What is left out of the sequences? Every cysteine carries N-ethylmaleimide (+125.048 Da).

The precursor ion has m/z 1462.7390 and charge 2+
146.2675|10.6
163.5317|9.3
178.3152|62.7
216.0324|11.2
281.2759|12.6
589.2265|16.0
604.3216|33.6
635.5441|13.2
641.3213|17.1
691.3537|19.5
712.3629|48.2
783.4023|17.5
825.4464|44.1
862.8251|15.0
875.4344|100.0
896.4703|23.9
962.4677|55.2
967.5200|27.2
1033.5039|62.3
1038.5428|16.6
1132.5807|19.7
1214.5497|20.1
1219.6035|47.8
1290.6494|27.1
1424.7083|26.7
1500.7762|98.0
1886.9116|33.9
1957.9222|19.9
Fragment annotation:
mz,ion
604.32,y6
691.35,y7
875.43,y9
962.47,y10
1033.50,y11
1132.58,y12
1219.60,y13
1290.65,y14
1500.78,y16
1886.91,y20
1957.92,y21
641.32,b6
712.36,b7
825.45,b8
896.47,b9
967.52,b10
1038.54,b11
1424.71,b15
Sequence: LAEQQAAIAAAGDDVPLASVASPSSPGGFAR
P(correct): 0.99
PTMs: none
Cleavages seen: 15 of 30

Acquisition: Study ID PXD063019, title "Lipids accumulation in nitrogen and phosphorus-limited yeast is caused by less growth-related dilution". Species in the dataset: Yarrowia lipolytica and Rhodotorula toruloides. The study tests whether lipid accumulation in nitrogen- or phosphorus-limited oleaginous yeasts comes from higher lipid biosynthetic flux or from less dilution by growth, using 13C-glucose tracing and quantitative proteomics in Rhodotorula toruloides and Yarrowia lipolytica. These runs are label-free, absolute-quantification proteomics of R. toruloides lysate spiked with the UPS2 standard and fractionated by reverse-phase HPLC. Sample conditions: strain: IFO0880; material: cells; method: label-free data-dependent acquisition, Orbitrap Fusion Lumos. Digest: trypsin. The spectra were recorded with HCD fragmentation.